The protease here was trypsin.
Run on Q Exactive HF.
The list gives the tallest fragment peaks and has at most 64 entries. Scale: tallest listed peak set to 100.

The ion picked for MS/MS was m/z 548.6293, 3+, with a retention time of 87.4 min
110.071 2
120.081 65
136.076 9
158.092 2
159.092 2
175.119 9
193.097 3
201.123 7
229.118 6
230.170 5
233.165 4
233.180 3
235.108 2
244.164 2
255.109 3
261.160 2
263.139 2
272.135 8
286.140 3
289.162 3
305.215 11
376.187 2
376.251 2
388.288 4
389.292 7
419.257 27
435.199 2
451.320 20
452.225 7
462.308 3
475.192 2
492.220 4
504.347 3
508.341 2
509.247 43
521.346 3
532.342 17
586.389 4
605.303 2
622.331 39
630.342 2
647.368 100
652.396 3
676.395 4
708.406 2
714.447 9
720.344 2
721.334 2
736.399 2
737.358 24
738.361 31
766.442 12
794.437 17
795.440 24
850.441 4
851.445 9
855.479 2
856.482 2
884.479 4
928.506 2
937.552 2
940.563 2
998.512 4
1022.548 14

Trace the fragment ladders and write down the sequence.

In neutral form, the 3+ precursor at m/z 548.6293 has a mass of 1642.866 Da.

y ions in order from the C-terminus, measured from water plus a proton (19.018):
y1 175.119: +156.101 = R
y2 289.162: +114.043 = N
y3 452.225: +163.063 = Y
y4 509.247: +57.022 = G
y5 622.331: +113.084 = L/I
y6 737.358: +115.027 = D
y7 850.441: +113.083 = L/I
MH+ minus the last y ion: 793.43 = an unresolved gap

b series, read from the N-terminus, starting from a proton (1.007):
b1 419.257: +418.250 = N with the terminal +304.21
b2 532.342: +113.085 = L/I
b3 647.368: +115.026 = D
b4 794.437: +147.069 = F
b6 1022.548: +228.111 = a gap consistent with D + L/I, or E + V, or M + P

matched_peptide = (+304.21)-NLDFLDLGYNR; calculated_mass = 1642.864 Da. These steps cannot tell L from I.

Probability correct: 99%
Peak annotations: 175.119 y1, 289.162 y2, 452.225 y3, 509.247 y4, 622.331 y5, 737.358 y6, 850.441 y7, 419.257 b1, 532.342 b2, 647.368 b3, 794.437 b4, 1022.548 b6, 158.092 y1-NH3, 272.135 y2-NH3, 435.199 y3-NH3, 492.220 y4-NH3, 605.303 y5-NH3, 630.342 b3-NH3, 504.347 a2, 766.442 a4, 201.123 internal-LD-CO, 229.118 internal-LD, 233.165 internal-FL-CO, 261.160 internal-FL, 286.140 internal-DLG, 376.187 internal-LDF, 120.081 imm F, 136.076 imm Y, 305.215 cleaved tag